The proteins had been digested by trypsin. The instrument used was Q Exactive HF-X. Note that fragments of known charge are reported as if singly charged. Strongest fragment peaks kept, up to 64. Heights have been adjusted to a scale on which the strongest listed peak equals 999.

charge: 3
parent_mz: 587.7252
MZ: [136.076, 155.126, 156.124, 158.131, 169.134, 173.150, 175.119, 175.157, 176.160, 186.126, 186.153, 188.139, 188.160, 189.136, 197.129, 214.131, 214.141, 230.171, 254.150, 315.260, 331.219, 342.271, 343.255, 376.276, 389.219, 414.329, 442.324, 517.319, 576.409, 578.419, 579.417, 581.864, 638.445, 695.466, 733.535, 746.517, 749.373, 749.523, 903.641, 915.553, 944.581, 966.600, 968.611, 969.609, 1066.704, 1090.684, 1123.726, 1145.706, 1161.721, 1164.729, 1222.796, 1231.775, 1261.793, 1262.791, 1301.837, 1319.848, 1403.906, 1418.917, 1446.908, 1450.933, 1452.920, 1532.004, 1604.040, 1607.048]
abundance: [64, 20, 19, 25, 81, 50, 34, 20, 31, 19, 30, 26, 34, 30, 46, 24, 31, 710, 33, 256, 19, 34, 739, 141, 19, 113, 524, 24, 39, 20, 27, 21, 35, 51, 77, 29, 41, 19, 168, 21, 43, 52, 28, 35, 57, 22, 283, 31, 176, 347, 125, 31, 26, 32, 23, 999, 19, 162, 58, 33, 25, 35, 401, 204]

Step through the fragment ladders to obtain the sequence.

Precursor (3+) at m/z 587.7252: neutral mass 1760.154 Da.

y series, reading in from the C-terminus, initial value water plus a proton (19.018):
y1 376.276: +357.258 = K(+229.16)
y2 733.535: +357.259 = K(+229.16)
y4 903.641: +170.106 = perhaps A + V, or G + L/I (order unknown)
y5 1066.704: +163.063 = Y
y6 1123.726: +57.022 = G
y7 1222.796: +99.070 = V
y8 1319.848: +97.052 = P
y9 1418.917: +99.069 = V
Delta mass, final y ion to intact peptide (MH+): 342.24 = L/I with the terminal +229.16

b-ion ladder, read starting at the N-terminus, from a single proton (1.007):
b1 343.255: +342.248 = L/I with the terminal +229.16
b2 442.324: +99.069 = V
b4 638.445: +196.121 = perhaps P + V (order unknown)
b5 695.466: +57.021 = G
b7 915.553: +220.087 = perhaps G + Y (order unknown)
Subtract the last b ion from the whole peptide (MH+, less water): 827.60 = residues not identified by this step

Given the precursor mass, the b ion at 915.553 and the y ion at 903.641 break bonds that are 57.03 apart: G
Given the precursor mass, the b ion at 915.553 and the y ion at 733.535 break bonds that are 113.08 apart: L/I

matched_peptide = [TMT6plex]-LVPVGYGIK[TMT6plex]K[TMT6plex]; calculated_mass = 1760.153 Da. The mass differences alone cannot distinguish L from I.

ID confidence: 0.99
Assignments: 136.076 (imm. Y); 169.134 (int(VP-CO)); 197.129 (int(VP)); 230.171 (tag ion); 254.150 (int(PVG)); 315.260 (a1); 343.255 (b1); 376.276 (y1); 414.329 (a2); 442.324 (b2); 638.445 (b4); 695.466 (b5); 733.535 (y2); 903.641 (y4); 915.553 (b7); 1066.704 (y5); 1123.726 (y6); 1222.796 (y7); 1319.848 (y8); 1418.917 (y9)